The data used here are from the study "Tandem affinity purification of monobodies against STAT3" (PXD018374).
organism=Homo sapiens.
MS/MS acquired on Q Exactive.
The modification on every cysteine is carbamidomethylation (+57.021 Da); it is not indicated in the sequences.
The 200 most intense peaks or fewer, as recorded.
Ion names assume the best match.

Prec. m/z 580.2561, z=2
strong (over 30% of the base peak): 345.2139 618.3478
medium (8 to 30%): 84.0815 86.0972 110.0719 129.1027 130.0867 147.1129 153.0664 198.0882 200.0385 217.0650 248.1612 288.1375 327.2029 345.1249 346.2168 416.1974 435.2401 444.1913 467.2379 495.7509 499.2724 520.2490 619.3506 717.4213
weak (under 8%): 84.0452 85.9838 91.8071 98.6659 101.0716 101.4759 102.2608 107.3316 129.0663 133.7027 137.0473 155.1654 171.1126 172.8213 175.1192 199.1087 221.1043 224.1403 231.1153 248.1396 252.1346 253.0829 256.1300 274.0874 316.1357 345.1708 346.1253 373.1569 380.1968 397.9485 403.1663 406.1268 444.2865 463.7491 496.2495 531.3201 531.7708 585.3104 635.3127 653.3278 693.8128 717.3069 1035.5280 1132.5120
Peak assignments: 84.0815 [imm K-NH3], 101.0716 [a2], 129.0663 [b2], 129.1027 [y1-H2O], 130.0867 [y1-NH3], 147.1129 [y1], 171.1126 [int(PT-CO)], 198.0882 [b3-H3PO4], 199.1087 [int(PT)], 248.1612 [y2], 327.2029 [y3-H2O], 345.1249 [b4-H3PO4], 345.2139 [y3], 346.1253 [b4-H3PO4 iso1], 346.2168 [y3 iso1], 444.1913 [b5-H3PO4], 444.2865 [y4], 467.2379 [y9-H3PO4(2+)], 495.7509 [y10-H3PO4(2+)], 496.2495 [y10-H3PO4(2+) iso1], 531.3201 [y5], 618.3478 [y6], 619.3506 [y6 iso1], 717.4213 [y7]
Leading candidate: AGS[Phospho]M[Oxidation]VSSVPTK [firm]
Calculated monoisotopic mass: 1158.4992 Da; Matched intensity: 63%; Neutral mass: 1158.498 Da